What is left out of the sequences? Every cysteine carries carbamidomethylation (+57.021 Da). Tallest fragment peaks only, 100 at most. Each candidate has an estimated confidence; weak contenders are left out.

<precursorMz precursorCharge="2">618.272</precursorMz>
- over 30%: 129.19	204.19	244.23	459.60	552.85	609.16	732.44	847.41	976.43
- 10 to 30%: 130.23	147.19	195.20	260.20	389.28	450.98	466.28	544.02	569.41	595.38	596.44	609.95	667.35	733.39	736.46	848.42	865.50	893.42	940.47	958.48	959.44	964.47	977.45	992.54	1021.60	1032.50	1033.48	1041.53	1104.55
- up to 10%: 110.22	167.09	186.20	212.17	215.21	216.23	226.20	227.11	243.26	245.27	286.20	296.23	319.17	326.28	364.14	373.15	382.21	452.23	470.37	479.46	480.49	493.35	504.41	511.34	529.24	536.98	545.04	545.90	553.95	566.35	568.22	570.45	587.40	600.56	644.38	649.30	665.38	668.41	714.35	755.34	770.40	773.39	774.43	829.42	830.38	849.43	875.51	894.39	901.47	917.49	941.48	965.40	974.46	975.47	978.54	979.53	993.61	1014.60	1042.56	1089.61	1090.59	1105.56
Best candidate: MKEN[+0.9840]HEFDGK
Assignment confidence: very high, 98%
Monoisotopic mass: 1234.5288 Da | Bond coverage: 9 of 9 | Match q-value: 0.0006 | Source protein: Long-chain fatty acid transport protein 2 (SLC27A2, O14975) | Protein positions: 531-540 | Species: Homo sapiens | Precursor neutral mass: 1234.529 Da | Order taken from the database: none
Ion assignments: immonium H 110.22, y1-H2O 129.19, y1 147.19, y2-H2O 186.20, y2 204.19, b2-NH3 243.26, b2 260.20, y3 319.17, b3 389.28, b7++ 459.60, y4 466.28, b4 504.41, y9++ 552.85, y5 595.38, y5 isotope 596.44, precursor-H2O++ 609.16, y6-H2O 714.35, y6 732.44, y6 isotope 733.39, b6 770.40, y7-H2O 829.42, y7-NH3 830.38, y7 847.41, y7 isotope 848.42, b7 917.49, y8-H2O 958.48, y8 976.43, y8 isotope 977.45, b8 1032.50, b8 isotope 1033.48, b9 1089.61, y9 1104.55, y9 isotope 1105.56

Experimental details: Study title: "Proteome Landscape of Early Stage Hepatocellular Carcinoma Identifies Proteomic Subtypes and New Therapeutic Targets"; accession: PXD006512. organism=Homo sapiens. Cleaved with trypsin. Which instrument and fragmentation? Orbitrap Fusion and HCD. Low-resolution MS/MS; allow 0.5 m/z on fragment masses.